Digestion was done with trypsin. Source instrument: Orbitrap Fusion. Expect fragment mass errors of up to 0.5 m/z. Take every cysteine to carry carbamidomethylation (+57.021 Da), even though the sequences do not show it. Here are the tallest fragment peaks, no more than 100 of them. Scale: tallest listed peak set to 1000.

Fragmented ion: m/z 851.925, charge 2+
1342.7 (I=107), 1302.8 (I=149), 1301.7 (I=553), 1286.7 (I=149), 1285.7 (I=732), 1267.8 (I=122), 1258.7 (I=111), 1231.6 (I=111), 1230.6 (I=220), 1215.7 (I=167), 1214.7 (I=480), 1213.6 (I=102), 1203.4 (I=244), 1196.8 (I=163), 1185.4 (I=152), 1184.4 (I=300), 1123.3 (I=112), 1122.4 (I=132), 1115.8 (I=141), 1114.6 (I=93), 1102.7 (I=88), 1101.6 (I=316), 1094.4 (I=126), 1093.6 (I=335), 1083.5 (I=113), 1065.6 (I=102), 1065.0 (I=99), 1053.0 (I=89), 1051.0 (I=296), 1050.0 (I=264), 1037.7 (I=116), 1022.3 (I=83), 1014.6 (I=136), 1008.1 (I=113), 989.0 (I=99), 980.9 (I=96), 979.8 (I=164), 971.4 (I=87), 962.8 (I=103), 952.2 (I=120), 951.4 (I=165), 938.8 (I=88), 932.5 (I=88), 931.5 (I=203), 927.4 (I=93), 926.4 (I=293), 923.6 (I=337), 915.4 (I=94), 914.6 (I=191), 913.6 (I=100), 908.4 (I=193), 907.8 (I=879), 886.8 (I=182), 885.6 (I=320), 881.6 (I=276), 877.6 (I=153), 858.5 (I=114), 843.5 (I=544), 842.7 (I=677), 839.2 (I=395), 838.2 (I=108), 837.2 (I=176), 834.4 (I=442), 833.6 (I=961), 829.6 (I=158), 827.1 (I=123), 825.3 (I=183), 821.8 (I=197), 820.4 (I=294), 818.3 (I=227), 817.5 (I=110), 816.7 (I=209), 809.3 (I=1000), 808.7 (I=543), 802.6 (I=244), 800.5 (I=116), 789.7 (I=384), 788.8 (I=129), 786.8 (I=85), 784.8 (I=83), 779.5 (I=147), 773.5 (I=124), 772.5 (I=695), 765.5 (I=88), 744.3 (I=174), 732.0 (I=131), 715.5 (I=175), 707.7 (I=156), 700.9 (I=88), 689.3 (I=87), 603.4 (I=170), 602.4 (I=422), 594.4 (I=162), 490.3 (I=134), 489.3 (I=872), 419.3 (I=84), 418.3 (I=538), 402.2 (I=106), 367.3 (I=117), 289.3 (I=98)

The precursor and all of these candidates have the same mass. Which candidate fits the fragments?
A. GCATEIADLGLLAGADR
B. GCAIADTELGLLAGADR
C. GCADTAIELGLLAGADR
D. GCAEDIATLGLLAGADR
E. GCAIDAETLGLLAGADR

The answer is B, GCAIADTELGLLAGADR. Per candidate, the matched b and y ions number 15 for A, 20 for B, 16 for C, 14 for D and 17 for E.

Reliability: 99%
Fragment annotation:
ion	m/z
b3+	289.3
b4+	402.2
y4+	418.3
y4+ M+1	419.3
y5+	489.3
y5+ M+1	490.3
y6+	602.4
y6+ M+1	603.4
b7+	689.3
y7+	715.5
y8+	772.5
y8+ M+1	773.5
b8+	818.3
precursor-H2O++	842.7
y9+	885.6
b9+	931.5
b9+ M+1	932.5
y10+	1014.6
b11-H2O+	1083.5
b11+	1101.6
b11+ M+1	1102.7
y11+	1115.8
b12+	1214.7
b12+ M+1	1215.7
y12+	1230.6
y12+ M+1	1231.6
b13-H2O+	1267.8
b13+	1285.7
b13+ M+1	1286.7
y13+	1301.7
y13+ M+1	1302.8
b14+	1342.7